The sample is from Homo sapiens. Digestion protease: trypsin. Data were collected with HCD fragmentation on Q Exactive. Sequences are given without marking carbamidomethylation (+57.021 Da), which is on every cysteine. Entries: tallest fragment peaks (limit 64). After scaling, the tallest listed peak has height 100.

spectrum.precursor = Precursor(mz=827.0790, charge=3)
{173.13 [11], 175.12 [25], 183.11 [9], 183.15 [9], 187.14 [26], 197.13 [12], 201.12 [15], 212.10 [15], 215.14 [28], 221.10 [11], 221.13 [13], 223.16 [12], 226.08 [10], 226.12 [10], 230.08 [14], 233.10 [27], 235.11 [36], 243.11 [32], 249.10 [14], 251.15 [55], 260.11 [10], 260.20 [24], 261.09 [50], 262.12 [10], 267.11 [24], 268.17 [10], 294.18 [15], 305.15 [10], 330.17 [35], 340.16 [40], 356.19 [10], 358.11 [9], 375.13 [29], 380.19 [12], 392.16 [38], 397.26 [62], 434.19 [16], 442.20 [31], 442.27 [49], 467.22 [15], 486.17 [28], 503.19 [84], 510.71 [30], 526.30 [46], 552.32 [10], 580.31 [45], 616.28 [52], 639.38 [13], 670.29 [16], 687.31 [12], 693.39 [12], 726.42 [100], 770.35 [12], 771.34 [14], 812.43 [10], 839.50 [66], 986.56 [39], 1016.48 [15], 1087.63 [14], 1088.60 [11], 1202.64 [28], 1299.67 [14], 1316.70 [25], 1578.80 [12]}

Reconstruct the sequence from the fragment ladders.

The precursor, m/z 827.0790 with charge state 3+, has neutral mass 2478.215 Da.

From the C-terminus, the y series, with water plus one proton (19.018) as its origin:
y2 260.20: +241.18 = maybe K + L/I; order not shown
y3 397.26: +137.06 = H
y4 526.30: +129.04 = E
y5 639.38: +113.08 = L/I
y6 726.42: +87.04 = S
y7 839.50: +113.08 = L/I
y8 986.56: +147.06 = F
y9 1087.63: +101.07 = T
y10 1202.64: +115.01 = D
y11 1316.70: +114.06 = N
y13 1578.80: +262.10 = maybe D + F, or M + M; order not shown
Last y -> MH+ (whole peptide): 900.42 = a gap that this step does not resolve

b ladder, starting at 1.007 for a proton, read from the N-terminus:
b2 261.09: +260.08 = maybe E + M; order not shown
b3 375.13: +114.04 = N
b4 503.19: +128.06 = Q
b5 616.28: +113.09 = L/I
b6 687.31: +71.03 = A
b 1016.48: +329.17 = a gap that this step does not resolve

b 687.31 plus y 1578.80 differs from the neutral mass plus two protons by 214.12 = maybe L/I + T; order not shown
b 1016.48 plus y 1578.80 differs from the neutral mass plus two protons by 115.05 = D
b 1016.48 plus y 1316.70 differs from the neutral mass plus two protons by 147.05 = F

From these steps alone: [gap 260.08]NQLA[gap 214.12]DFNDTFLSLEH[gap 241.18]. Each L may be isoleucine.

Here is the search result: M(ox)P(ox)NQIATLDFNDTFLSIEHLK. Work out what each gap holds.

260.08: M(ox)P(ox), 260.083 by calculation
214.12: TL, 214.132 by calculation
241.18: LK, 241.179 by calculation
Its calculated mass is 2478.210 Da, and the precursor gives 2478.215.

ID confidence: 90%
Ions assigned: 173.13 -> internal-LS-CO, 183.11 -> internal-LS-H2O, 187.14 -> internal-TL-CO, 197.13 -> internal-TL-H2O, 201.12 -> internal-LS, 215.14 -> internal-TL, 223.16 -> internal-HL-CO, 230.08 -> internal-ND, 233.10 -> a2, 243.11 -> internal-NQ, 249.10 -> internal-EH-H2O, 251.15 -> internal-HL, 260.20 -> y2, 261.09 -> b2, 262.12 -> internal-FN, 267.11 -> internal-EH, 330.17 -> internal-TLD, 356.19 -> internal-NQI, 358.11 -> b3-NH3, 375.13 -> b3, 380.19 -> internal-IEH, 397.26 -> y3, 467.22 -> internal-SIEH, 486.17 -> b4-NH3, 503.19 -> b4, 526.30 -> y4, 616.28 -> b5, 639.38 -> y5, 670.29 -> b6-NH3, 687.31 -> b6, 726.42 -> y6, 770.35 -> b7-H2O, 771.34 -> b7-NH3, 839.50 -> y7, 986.56 -> y8, 1016.48 -> b9, 1087.63 -> y9, 1202.64 -> y10, 1299.67 -> y11-NH3, 1316.70 -> y11, 1578.80 -> y13